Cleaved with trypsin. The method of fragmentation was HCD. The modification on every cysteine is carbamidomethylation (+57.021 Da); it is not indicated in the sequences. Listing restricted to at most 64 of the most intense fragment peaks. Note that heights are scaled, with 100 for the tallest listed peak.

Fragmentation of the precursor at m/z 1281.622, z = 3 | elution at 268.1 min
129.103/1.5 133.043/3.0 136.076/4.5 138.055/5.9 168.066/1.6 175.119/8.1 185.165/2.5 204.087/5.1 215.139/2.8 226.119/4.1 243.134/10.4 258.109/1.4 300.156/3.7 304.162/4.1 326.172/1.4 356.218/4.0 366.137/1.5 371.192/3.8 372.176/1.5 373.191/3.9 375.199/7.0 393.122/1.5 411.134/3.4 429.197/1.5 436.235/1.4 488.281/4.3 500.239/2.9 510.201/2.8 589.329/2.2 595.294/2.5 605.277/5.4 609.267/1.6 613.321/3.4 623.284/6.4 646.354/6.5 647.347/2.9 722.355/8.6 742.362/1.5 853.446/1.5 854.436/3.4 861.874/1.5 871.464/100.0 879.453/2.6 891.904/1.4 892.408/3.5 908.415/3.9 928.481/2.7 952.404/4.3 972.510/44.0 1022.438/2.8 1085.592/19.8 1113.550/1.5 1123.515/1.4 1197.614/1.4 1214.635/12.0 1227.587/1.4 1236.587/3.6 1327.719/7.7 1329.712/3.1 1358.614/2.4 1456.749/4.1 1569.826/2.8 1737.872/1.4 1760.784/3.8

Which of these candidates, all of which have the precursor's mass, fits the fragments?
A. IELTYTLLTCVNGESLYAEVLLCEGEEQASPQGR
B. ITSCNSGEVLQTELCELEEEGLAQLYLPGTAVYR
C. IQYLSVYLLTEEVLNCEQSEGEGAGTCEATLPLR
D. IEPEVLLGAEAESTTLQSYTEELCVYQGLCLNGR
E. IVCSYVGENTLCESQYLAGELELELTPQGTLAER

E = IVCSYVGENTLCESQYLAGELELELTPQGTLAER. Ion matches (b and y): 3 for A, 2 for B, 1 for C, 2 for D and 20 for E.

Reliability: near certain, 99%
Fragment assignments: 175.119 [y1 +R], 304.162 [y2 +E], 375.199 [y3 +A], 488.281 [y4 +L], 589.329 [y5 +T], 646.354 [y6 +G], 871.464 [y8 +PQ], 436.235 [y8²⁺], 972.510 [y9 +T], 1085.592 [y10 +L], 1214.635 [y11 +E], 1327.719 [y12 +L], 1456.749 [y13 +E], 1569.826 [y14 +L], 373.191 [b3 +IVC], 623.284 [b5 +SY], 722.355 [b6 +V], 908.415 [b8 +GE], 1123.515 [b10 +NT], 1236.587 [b11 +L], 853.446 [y8-H2O], 854.436 [y8-NH3], 1197.614 [y11-NH3], 605.277 [b5-H2O], 185.165 [a2], 595.294 [a5], 215.139 [TL internal], 226.119 [PQ internal], 243.134 [EL internal], 258.109 [AGE internal], 300.156 [GEL internal], 356.218 [LEL internal], 371.192 [LAGE internal], 372.176 [ELE internal], 393.122 [CSY-H2O internal], 411.134 [CSY internal], 429.197 [GELE internal], 510.201 [VCSY internal], 133.043 [imm(C(cam))], 136.076 [imm(Y)]